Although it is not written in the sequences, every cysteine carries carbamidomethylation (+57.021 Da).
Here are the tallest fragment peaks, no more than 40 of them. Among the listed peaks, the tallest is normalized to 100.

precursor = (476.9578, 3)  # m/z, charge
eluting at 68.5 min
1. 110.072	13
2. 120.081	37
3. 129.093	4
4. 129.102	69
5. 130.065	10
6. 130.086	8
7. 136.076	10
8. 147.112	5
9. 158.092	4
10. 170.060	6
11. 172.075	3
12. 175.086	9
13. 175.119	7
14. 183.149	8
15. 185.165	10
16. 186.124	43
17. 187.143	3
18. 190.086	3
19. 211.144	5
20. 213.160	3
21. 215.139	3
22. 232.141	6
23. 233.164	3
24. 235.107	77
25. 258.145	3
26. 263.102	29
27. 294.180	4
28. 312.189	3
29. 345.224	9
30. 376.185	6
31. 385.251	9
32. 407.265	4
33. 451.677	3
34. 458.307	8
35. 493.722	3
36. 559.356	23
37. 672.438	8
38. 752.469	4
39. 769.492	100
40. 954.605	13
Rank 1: DFIVGKPLTILGR, probability 99%
Elemental formula: C67H113N17O17
Error: +1.1 ppm
Intensity explained: 73%
Bond coverage: 10 of 12
Neutral mass: 1427.852 Da
Fragment assignments:
120.081 → imm F
158.092 → y1-NH3
175.119 → y1
183.149 → int. PL-CO
185.165 → int. IV-CO
186.124 → int. GK
187.143 → int. LT-CO
211.144 → int. PL
213.160 → int. IV
215.139 → int. LT
232.141 → y2
235.107 → a2
263.102 → b2
294.180 → int. PLT-H2O
312.189 → int. PLT
345.224 → y3
376.185 → b3
385.251 → y7²⁺
458.307 → y4
559.356 → y5
672.438 → y6
752.469 → y7-NH3
769.492 → y7
954.605 → y9

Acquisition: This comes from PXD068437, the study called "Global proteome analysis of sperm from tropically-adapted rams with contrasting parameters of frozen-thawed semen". This sample is of Ovis aries origin. Washed sperm lysed in urea buffer, acetone-precipitated, reduced with DTT, alkylated with iodoacetamide, trypsin digested, C18 desalted; nano-UHPLC C18 with 170 min gradient, Q Exactive Plus, positive-mode DDA top-20 HCD, technical duplicates. Sample conditions: strain: hair sheep. Enzyme: trypsin. Instrument: Q Exactive Plus.